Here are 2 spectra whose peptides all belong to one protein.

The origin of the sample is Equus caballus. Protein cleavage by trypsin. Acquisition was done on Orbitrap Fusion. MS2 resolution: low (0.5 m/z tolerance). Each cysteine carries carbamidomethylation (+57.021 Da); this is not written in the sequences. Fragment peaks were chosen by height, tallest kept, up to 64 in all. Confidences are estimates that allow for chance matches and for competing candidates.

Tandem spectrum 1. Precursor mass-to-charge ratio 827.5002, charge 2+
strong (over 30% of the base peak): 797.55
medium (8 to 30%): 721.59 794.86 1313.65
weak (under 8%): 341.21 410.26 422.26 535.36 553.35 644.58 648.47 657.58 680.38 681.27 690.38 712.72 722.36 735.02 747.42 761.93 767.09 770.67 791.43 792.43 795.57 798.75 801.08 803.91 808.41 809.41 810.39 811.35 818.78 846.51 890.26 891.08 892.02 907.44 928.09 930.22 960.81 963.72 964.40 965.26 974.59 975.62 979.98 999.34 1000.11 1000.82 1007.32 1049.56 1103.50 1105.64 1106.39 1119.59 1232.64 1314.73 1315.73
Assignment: VLQPLEGAVVIIFQK
How sure: confident, 99%
Alternative assignments: nothing close
Ions assigned:
341.21 → b3
422.26 → y3
535.36 → y4
657.58 → y12++
680.38 → b6
681.27 → b6 isotope
721.59 → y13++
974.59 → y9
975.62 → y9 isotope
1232.64 → b12
1313.65 → y12
1314.73 → y12 isotope

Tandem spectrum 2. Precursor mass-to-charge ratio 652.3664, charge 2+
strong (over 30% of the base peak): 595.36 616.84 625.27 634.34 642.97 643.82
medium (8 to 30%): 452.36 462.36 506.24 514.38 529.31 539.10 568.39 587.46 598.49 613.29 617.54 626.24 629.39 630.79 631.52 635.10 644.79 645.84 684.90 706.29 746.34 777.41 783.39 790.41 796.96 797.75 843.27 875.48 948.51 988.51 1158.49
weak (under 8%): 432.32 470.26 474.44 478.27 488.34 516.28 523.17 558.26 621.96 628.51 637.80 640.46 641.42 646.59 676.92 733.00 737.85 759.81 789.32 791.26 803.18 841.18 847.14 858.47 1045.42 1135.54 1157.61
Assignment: APFLETEQLKK
How sure: confident, 99%
Alternative assignments: nothing close
Ions assigned:
516.28 → y4
558.26 → b5
568.39 → y9++
616.84 → y10++
641.42 → b6-H2O
642.97 → prec-H2O++
746.34 → y6
858.47 → y7-NH3
875.48 → y7
988.51 → y8
1135.54 → y9
1157.61 → b10

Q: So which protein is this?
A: CD166 antigen (ALCAM, A0A9L0TGI1).

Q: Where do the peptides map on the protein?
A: APFLETEQLKK (143-153), VLQPLEGAVVIIFQK (176-190).

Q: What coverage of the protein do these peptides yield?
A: Coverage 4% (26/583 residues).